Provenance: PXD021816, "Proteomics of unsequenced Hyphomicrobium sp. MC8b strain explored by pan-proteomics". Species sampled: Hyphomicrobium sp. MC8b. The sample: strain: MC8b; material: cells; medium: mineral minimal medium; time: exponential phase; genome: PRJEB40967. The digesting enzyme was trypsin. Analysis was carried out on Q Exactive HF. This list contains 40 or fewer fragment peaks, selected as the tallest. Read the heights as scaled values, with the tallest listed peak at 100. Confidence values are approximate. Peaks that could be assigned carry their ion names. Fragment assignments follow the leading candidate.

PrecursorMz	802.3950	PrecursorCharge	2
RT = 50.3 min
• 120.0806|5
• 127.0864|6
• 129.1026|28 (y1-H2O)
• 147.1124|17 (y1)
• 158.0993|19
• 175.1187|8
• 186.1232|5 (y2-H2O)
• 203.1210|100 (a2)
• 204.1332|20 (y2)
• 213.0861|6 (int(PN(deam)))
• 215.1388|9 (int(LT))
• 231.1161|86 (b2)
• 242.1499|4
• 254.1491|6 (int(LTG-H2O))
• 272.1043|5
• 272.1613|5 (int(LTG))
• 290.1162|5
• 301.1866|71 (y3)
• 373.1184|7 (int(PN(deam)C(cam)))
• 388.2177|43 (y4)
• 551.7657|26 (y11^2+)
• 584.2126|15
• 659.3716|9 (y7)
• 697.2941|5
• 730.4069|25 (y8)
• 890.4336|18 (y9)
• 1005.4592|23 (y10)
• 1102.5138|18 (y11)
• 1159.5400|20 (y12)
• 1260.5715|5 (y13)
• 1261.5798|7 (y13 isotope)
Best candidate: MVLTGPN(deam)C(cam)AGTISPGK
Chance of being right: 0.99
PTMs: deamidation on N7 and carbamidomethylation on C8 | Molecular formula: C67H114N18O23S2 | Mass error: +0.5 ppm | Intensity explained: 88% | Cleavages seen: 12 of 15 | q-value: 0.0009